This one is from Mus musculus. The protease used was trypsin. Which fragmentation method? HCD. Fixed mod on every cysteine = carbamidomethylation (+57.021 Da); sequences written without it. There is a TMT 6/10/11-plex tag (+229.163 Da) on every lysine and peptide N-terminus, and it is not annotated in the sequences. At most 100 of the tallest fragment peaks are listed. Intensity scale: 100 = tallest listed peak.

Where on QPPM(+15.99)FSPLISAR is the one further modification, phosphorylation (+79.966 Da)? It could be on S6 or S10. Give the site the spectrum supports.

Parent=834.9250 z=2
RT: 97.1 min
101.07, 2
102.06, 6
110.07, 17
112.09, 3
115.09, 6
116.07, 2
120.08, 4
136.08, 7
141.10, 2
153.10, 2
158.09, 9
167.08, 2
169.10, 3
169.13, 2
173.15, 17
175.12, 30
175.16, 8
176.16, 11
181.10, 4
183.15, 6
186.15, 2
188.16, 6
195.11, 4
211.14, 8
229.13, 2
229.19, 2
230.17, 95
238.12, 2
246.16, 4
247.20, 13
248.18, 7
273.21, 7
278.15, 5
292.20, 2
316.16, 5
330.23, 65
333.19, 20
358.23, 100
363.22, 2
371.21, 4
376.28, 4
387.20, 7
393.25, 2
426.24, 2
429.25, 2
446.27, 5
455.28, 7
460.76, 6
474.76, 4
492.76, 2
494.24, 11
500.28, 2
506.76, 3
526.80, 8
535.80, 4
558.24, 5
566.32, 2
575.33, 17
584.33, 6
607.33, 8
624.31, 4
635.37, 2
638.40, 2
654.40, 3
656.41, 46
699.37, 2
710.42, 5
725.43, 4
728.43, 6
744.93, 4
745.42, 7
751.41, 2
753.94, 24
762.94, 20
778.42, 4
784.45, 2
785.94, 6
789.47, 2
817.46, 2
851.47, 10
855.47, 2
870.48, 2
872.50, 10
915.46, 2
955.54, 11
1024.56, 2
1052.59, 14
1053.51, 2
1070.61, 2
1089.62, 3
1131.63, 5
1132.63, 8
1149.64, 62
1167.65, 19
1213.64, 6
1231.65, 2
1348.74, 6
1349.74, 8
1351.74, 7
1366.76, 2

S6 bears the modification, and the peptide is QPPM(+15.99)FS(+79.97)PLISAR. Checked against y3 at 333.19, y4 at 446.27 and y6 at 656.41: S6 fits, no fit for S10.

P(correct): 99%
Ion assignments: y1 = 175.12; y2 = 246.16; y3 = 333.19; y4 = 446.27; y6 = 656.41; b1 = 358.23; b2 = 455.28; b4 = 699.37; y1-NH3 = 158.09; y2-NH3 = 229.13; y3-NH3 = 316.16; y4-NH3 = 429.25; y6-H2O = 638.40; y7-H3PO4 = 725.43; y7-H3PO4^2+ = 363.22; y8-H3PO4 = 872.50; y9-CH4SO = 1053.51; y11-H3PO4 = 1213.64; y11-H3PO4^2+ = 607.33; b4-CH4SO = 635.37; b6-H3PO4 = 915.46; a1 = 330.23; precursor-H3PO4^2+ = 785.94; Q immonium = 101.07; R-NH3 immonium = 112.09; F immonium = 120.08; whole tag = 230.17